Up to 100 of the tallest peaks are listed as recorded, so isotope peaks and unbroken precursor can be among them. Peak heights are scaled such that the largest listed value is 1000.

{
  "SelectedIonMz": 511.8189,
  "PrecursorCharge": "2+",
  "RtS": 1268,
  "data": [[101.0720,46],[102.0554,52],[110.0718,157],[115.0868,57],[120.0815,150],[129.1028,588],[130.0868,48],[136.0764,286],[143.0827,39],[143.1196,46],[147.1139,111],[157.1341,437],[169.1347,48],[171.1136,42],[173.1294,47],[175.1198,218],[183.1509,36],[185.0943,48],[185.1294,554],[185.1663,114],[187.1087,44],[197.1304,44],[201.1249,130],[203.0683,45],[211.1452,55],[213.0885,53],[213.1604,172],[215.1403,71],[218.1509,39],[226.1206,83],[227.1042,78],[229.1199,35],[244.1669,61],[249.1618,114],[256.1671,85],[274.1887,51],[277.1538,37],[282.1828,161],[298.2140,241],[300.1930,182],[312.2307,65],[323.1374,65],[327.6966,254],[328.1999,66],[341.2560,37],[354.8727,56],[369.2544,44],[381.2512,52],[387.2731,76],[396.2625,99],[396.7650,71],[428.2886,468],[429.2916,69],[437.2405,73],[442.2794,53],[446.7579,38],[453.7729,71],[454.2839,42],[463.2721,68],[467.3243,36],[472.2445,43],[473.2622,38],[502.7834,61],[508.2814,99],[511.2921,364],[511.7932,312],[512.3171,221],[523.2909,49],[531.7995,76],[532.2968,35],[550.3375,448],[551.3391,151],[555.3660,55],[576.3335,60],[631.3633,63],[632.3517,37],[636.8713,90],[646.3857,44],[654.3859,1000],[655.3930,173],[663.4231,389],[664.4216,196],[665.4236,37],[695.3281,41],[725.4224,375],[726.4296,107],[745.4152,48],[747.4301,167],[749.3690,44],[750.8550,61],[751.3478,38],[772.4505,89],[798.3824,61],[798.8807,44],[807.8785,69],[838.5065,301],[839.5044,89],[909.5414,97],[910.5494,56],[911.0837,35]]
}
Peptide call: LALAPEPLAK
Reliability: firm, 99%
Modifications: none
Chemical formula: C48H83N11O13
Precursor mass error: +5.9 ppm
Share of listed intensity explained: 46%
Bond coverage: 7 of 9
Residues whose order the peaks leave open: P5-E6, P7-L8
Peaks accounted for: 654.3859 [y6]; 129.1028 [y1-H2O]; 185.1294 [b2]; 428.2886 [y4]; 157.1341 [a2]; 725.4224 [y7]; 838.5065 [y8]; 327.6966 [y6^2]; 298.2140 [b3]; 655.3930 [y6 M+1]; 282.1828 [int(LAP)]; 201.1249 [y2-NH3]; 147.1139 [y1]; 726.4296 [y7 M+1]; 508.2814 [int(PEPLA)]; 909.5414 [y9]; 839.5044 [y8 M+1]; 256.1671 [int(ALA)]; 437.2405 [int(PEPL)]; 429.2916 [y4 M+1]; 328.1999 [y6^2 M+1]; 910.5494 [y9 M+1]; 102.0554 [E immonium]; 130.0868 [y1-NH3]; 369.2544 [b4]; 218.1509 [y2]; 446.7579 [y9-NH3^2]; 341.2560 [a4]

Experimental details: Organism of origin: Acididesulfobacillus acetoxydans. Conditions of this sample: strain: DSM 29876; material: cells; medium: anoxic basal medium with glycerol and yeast extract; time: mid-exponential phase; treatment: nitrate as electron acceptor (20 mM nitrate). enzyme=trypsin. Acquisition: HCD on Orbitrap Exploris 480.